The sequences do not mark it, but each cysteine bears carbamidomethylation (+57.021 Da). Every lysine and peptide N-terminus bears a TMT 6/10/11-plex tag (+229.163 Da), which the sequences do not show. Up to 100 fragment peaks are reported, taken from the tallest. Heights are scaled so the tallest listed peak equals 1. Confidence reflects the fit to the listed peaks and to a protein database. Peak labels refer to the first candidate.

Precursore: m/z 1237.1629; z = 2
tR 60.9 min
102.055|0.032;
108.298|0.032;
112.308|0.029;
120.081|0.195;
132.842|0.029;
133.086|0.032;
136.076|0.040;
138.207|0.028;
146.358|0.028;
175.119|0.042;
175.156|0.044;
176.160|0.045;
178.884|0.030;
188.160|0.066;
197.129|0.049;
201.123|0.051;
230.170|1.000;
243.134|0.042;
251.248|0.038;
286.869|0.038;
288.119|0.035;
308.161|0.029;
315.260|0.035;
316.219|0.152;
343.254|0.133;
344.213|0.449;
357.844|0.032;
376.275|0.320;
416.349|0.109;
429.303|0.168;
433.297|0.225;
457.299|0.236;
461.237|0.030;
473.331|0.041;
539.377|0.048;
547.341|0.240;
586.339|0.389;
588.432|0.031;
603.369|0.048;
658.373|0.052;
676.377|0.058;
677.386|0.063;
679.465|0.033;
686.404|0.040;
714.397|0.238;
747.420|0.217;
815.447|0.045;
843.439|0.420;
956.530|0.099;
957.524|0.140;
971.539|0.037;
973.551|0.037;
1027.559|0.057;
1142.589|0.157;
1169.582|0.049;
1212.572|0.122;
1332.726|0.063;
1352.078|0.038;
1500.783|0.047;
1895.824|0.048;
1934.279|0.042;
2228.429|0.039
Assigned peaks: [(376.275, "y1"), (433.297, "y2"), (547.341, "y3"), (676.377, "y4"), (747.420, "y5"), (344.213, "b1"), (457.299, "b2"), (586.339, "b3"), (714.397, "b4"), (843.439, "b5"), (956.530, "b6"), (1027.559, "b7"), (1142.589, "b8"), (658.373, "y4-H2O"), (971.539, "y7-NH3"), (1500.783, "y12-NH3"), (316.219, "a1"), (429.303, "a2"), (686.404, "a4"), (815.447, "a5"), (243.134, "int. LE"), (102.055, "imm(E)"), (230.170, "tag ion")]
Assignment: NLEQEIADLTEQIAENGK (very high)
Modifications: only the fixed ones
Precursor error: -0.0 ppm
Intensity explained: 70%
Precursor neutral mass: 2472.311 Da
Order taken from the database: L9-I13

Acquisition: The sample was prepared from Mus musculus. Sample conditions: strain: C57BL/6 background; material: tibialis anterior muscle; health: mixed: healthy and Duchenne muscular dystrophy models; multiplexed genotypes: wild type, mdx, mdx52 (3 mice each); fraction: IEF fraction 11. Enzymatic digestion was performed using trypsin. Spectra from Q Exactive, fragmentation method HCD.